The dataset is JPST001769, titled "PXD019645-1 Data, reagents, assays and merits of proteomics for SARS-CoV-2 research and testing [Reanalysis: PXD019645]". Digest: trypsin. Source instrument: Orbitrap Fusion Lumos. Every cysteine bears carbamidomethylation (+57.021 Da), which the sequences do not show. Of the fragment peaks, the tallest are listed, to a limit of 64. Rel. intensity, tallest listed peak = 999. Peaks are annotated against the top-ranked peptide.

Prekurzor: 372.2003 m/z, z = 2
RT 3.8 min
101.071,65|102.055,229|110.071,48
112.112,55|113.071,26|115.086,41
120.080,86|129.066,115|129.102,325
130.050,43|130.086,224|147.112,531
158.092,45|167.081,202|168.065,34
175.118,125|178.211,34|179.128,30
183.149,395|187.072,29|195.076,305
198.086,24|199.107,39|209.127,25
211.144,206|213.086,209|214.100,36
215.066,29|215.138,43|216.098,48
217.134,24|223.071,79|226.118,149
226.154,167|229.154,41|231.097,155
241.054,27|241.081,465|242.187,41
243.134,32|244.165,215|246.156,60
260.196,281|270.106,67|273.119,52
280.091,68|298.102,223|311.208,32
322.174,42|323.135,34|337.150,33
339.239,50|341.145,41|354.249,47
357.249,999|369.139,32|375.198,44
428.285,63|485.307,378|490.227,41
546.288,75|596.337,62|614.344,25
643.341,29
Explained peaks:
  147.11 y1 +K
  260.20 y2 +L
  357.25 y3 +P
  428.29 y4 +A
  485.31 y5 +G
  614.34 y6 +E
  129.10 y1-H2O
  130.09 y1-NH3
  242.19 y2-H2O
  339.24 y3-H2O
  596.34 y6-H2O
  241.08 b2-H2O
  298.10 b3-H2O
  369.14 b4-H2O
  102.06 a1
  231.10 a2
  101.07 int(GA-CO)
  129.07 int(GA)
  183.15 int(PL-CO)
  187.07 int(EG)
  211.14 int(PL)
  226.12 int(GAP)
Best match: EEGAPLK
Confidence: 99%
Modifications: none | Elemental formula: C32H54N8O12 | Backbone bonds with an ion: 6 of 6 | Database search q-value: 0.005 | Precursor neutral mass: 742.386 Da